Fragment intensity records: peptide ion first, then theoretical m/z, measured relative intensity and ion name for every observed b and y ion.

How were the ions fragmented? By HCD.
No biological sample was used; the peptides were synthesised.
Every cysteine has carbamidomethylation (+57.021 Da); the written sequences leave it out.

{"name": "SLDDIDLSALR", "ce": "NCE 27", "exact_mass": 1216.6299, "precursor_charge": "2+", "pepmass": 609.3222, "moz": [175.119, 201.123, 288.203, 316.150, 359.240, 431.177, 446.272, 544.261, 559.356, 565.806, 659.288, 674.383, 772.372, 787.467, 902.494, 1017.521], "rel": [5, 54, 4, 20, 8, 30, 25, 8, 21, 2, 5, 83, 2, 22, 28, 100], "assignment": ["y1", "b2", "y2", "b3", "y3", "b4", "y4", "b5", "y5", "y10 2+", "b6", "y6", "b7", "y7", "y8", "y9"]}

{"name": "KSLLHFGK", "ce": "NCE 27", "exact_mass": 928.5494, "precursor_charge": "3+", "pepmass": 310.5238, "moz": [147.113, 204.134, 216.134, 244.634, 290.184, 301.176, 329.218, 351.203, 357.719, 392.229, 401.235, 442.302, 488.262, 579.361, 601.346, 714.430], "rel": [25, 42, 2, 23, 5, 25, 6, 97, 22, 11, 61, 9, 72, 7, 100, 6], "assignment": ["y1", "y2", "b2", "y4 2+", "b5 2+", "y5 2+", "b3", "y3", "y6 2+", "b7 2+", "y7 2+", "b4", "y4", "b5", "y5", "y6"]}

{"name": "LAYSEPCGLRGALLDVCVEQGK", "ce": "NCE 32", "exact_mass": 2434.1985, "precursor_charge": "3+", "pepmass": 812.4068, "moz": [147.113, 185.128, 204.134, 332.193, 348.192, 435.224, 461.235, 560.304, 564.266, 720.334, 722.882, 779.424, 807.935, 819.403, 887.951, 934.430, 936.477, 1000.998, 1044.514, 1047.514, 1126.046, 1160.598, 1161.564, 1204.578, 1288.657, 1444.758], "rel": [4, 34, 14, 17, 8, 3, 18, 10, 2, 16, 1, 3, 4, 16, 4, 12, 100, 12, 38, 5, 30, 3, 12, 2, 2, 1], "assignment": ["y1", "b2", "y2", "y3", "b3", "b4", "y4", "y5", "b5", "y6", "y13 2+", "y14 2+", "y15 2+", "y7", "y16 2+", "y8", "y17 2+", "y18 2+", "y19 2+", "y9", "y20 2+", "y10", "y21 2+", "b11", "y12", "y13"]}

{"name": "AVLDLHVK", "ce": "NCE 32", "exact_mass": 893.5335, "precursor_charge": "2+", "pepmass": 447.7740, "moz": [147.113, 171.113, 246.181, 284.197, 306.179, 362.721, 383.240, 399.224, 412.255, 496.324, 611.351, 649.367, 724.435, 823.504], "rel": [9, 80, 16, 3, 1, 29, 31, 3, 7, 50, 49, 2, 100, 3], "assignment": ["y1", "b2", "y2", "b3", "y5 2+", "y6 2+", "y3", "b4", "y7 2+", "y4", "y5", "b6", "y6", "y7"]}

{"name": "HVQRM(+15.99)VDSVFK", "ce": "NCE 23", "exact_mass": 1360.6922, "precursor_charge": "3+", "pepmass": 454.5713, "moz": [147.113, 237.135, 294.181, 441.716, 480.282, 485.232, 534.766, 563.290, 595.309, 608.301, 612.824, 1068.526], "rel": [53, 33, 33, 40, 20, 60, 100, 87, 13, 67, 87, 7], "assignment": ["y1", "b2", "y2", "b7 2+", "y4", "b8 2+", "b9 2+", "y9 2+", "y5", "b10 2+", "y10 2+", "b9"]}

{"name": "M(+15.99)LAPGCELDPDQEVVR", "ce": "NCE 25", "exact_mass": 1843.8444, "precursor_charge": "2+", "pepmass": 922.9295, "moz": [175.119, 261.127, 274.187, 332.164, 373.256, 502.298, 630.357, 646.269, 680.314, 757.351, 775.311, 792.870, 842.437, 888.395, 957.464, 1003.422, 1070.548, 1199.590, 1359.621, 1416.642, 1513.695, 1584.732], "rel": [3, 44, 2, 50, 2, 2, 6, 2, 2, 100, 2, 33, 40, 3, 12, 4, 7, 6, 2, 4, 60, 4], "assignment": ["y1", "b2", "y2", "b3", "y3", "y4", "y5", "b6", "y11 2+", "y13 2+", "b7", "y14 2+", "y7", "b8", "y8", "b9", "y9", "y10", "y11", "y12", "y13", "y14"]}

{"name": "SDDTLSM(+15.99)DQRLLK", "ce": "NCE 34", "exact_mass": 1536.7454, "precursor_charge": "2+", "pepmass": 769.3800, "moz": [147.113, 203.066, 260.197, 318.093, 373.281, 419.141, 503.771, 529.382, 532.225, 560.313, 583.243, 610.837, 619.257, 639.785, 657.441, 668.350, 725.864, 772.468, 881.319, 919.503, 1006.535, 1119.619, 1165.479, 1220.667, 1278.563, 1335.694, 1391.647], "rel": [44, 45, 21, 63, 7, 100, 15, 14, 16, 9, 16, 23, 6, 2, 71, 16, 2, 28, 2, 19, 69, 17, 7, 5, 7, 2, 7], "assignment": ["y1", "b2", "y2", "b3", "y3", "b4", "y8 2+", "y4", "b5", "y9 2+", "b10 2+", "y10 2+", "b6", "b11 2+", "y5", "y11 2+", "y12 2+", "y6", "b8", "y7", "y8", "y9", "b10", "y10", "b11", "y11", "b12"]}

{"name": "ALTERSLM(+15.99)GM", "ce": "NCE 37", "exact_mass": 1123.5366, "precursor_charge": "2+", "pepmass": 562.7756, "moz": [150.058, 185.128, 207.080, 286.176, 354.115, 415.219, 571.320, 658.352, 710.332, 771.436, 839.375, 918.471, 940.423, 975.493, 1053.507], "rel": [50, 52, 50, 5, 21, 4, 20, 21, 16, 39, 21, 25, 100, 11, 4], "assignment": ["y1", "b2", "y2", "b3", "y3", "b4", "b5", "b6", "y6", "b7", "y7", "b8", "y8", "b9", "y9"]}

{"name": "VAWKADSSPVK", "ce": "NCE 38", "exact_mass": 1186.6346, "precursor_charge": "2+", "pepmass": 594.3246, "moz": [147.113, 171.113, 246.181, 343.234, 357.192, 416.232, 423.211, 430.266, 509.272, 517.298, 544.790, 556.324, 632.325, 671.351, 703.362, 758.383, 831.457, 845.415, 942.468, 1017.536, 1088.573], "rel": [45, 18, 9, 52, 7, 19, 1, 12, 16, 34, 14, 6, 25, 5, 100, 2, 58, 13, 2, 19, 7], "assignment": ["y1", "b2", "y2", "y3", "b3", "y8 2+", "b8 2+", "y4", "y9 2+", "y5", "y10 2+", "b5", "y6", "b6", "y7", "b7", "y8", "b8", "b9", "y9", "y10"]}

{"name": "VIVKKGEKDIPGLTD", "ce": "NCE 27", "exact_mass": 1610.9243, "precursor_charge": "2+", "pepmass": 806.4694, "moz": [213.160, 235.092, 312.228, 348.177, 440.323, 502.251, 555.848, 568.418, 586.812, 604.374, 615.335, 625.440, 632.885, 650.859, 689.427, 700.393, 739.951, 754.482, 756.935, 858.457, 882.577, 987.499, 997.604, 1044.521, 1110.688, 1172.616, 1264.762, 1300.711, 1377.846], "rel": [18, 7, 9, 2, 3, 100, 3, 11, 2, 7, 10, 1, 13, 12, 65, 20, 45, 5, 4, 4, 4, 1, 10, 19, 68, 14, 2, 5, 4], "assignment": ["b2", "y2", "b3", "y3", "b4", "y5", "b10 2+", "b5", "y11 2+", "b11 2+", "y6", "b6", "b12 2+", "y12 2+", "b13 2+", "y13 2+", "b14 2+", "b7", "y14 2+", "y8", "b8", "y9", "b9", "y10", "b10", "y11", "b12", "y12", "b13"]}

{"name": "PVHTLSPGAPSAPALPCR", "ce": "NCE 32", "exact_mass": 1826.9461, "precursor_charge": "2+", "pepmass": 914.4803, "moz": [175.119, 334.187, 432.202, 435.235, 548.319, 635.351, 713.376, 784.413, 816.420, 860.462, 968.498, 1039.535, 1096.557, 1193.609, 1280.642, 1393.726, 1494.773], "rel": [6, 17, 16, 16, 9, 18, 10, 3, 12, 7, 32, 5, 8, 100, 58, 23, 21], "assignment": ["y1", "b3", "y3", "b4", "b5", "b6", "y6", "y7", "y16 2+", "b9", "y9", "y10", "y11", "y12", "y13", "y14", "y15"]}